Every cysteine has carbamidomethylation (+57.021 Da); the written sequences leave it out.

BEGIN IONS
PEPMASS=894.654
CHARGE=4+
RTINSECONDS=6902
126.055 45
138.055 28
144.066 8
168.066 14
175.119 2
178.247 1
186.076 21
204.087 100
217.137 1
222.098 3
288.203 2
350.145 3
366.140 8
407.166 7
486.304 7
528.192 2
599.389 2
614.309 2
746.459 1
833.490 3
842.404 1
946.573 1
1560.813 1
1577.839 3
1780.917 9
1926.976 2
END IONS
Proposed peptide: MIENGSLSFLPTLR plus an N-glycan near 1997 Da; its composition is open, taking the precursor as the M+1 isotope peak
P(correct): 90%
Neutral mass: 3574.587 Da
Fragment annotation: y(1) 175.119; y(2) 288.203; y(4) 486.304; y(5) 599.389; y(6) 746.459; y(7) 833.490; y(8) 946.573; a(2) 217.137; oxonium HexNAc fragment 138.055; oxonium HexNAc fragment 144.066; oxonium HexNAc-2H2O 168.066; oxonium HexNAc-H2O 186.076; oxonium HexNAc 204.087; oxonium HexHexNAc 366.140; oxonium Hex2HexNAc 528.192; Y0 1577.839; Y1 1780.917; Y1+Fuc 1926.976

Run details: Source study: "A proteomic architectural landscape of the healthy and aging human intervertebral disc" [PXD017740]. Taxonomy: Homo sapiens. Sample conditions: material: intervertebral disc; extract: 4M guanidine hydrochloride extract, tryptic peptides; fraction: high pH reversed-phase fraction 2. Digest: trypsin. How were the spectra acquired? On Orbitrap Fusion Lumos, using HCD.